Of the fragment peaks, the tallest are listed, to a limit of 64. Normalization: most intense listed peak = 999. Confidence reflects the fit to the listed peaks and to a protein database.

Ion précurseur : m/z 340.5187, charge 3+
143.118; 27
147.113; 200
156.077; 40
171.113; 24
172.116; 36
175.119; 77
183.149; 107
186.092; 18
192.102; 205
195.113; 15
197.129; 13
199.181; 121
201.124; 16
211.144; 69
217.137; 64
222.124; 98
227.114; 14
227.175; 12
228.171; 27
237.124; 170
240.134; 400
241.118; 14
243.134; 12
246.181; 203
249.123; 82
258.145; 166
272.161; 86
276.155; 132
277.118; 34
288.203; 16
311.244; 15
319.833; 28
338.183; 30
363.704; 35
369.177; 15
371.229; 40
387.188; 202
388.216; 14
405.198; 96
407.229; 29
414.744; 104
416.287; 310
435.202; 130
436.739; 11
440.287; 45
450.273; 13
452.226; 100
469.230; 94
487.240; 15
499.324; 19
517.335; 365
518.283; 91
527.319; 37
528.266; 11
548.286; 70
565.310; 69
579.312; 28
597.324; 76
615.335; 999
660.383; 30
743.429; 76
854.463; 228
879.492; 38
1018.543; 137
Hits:
1) FEKPLEEK, probability 99%
PTMs: none; Chemical formula: C47H74N10O15; Intensity explained: 41%; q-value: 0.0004; Source protein: SERPINE1 mRNA-binding protein 1 (Serbp1, Q9CY58); Species: Mus musculus; Observed mass: 1018.534 Da
Peaks accounted for:
y1 +K 147.113
y2 +E 276.155
y3 +E 405.198
y4 +L 518.283
y5 +P 615.335
y6 +K 743.429
y7^2 +E 436.739
b2 +FE 277.118
y2-H2O 258.145
y3-H2O 387.188
y5-H2O 597.324
y6-NH3^2 363.704
y7-H2O 854.463
a2 249.123
int. PLEE 469.230

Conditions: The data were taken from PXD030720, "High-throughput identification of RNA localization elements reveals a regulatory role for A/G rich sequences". The sample comes from Mus musculus. Sample conditions: material: RNA pull-down eluate from differentiated neuronal cell lysate; extract: desthiobiotinylated RNA affinity purification. Digestion: trypsin. Acquisition instrument: Q Exactive HF. Where isotope peaks gave a fragment's charge, it was converted to its singly charged m/z.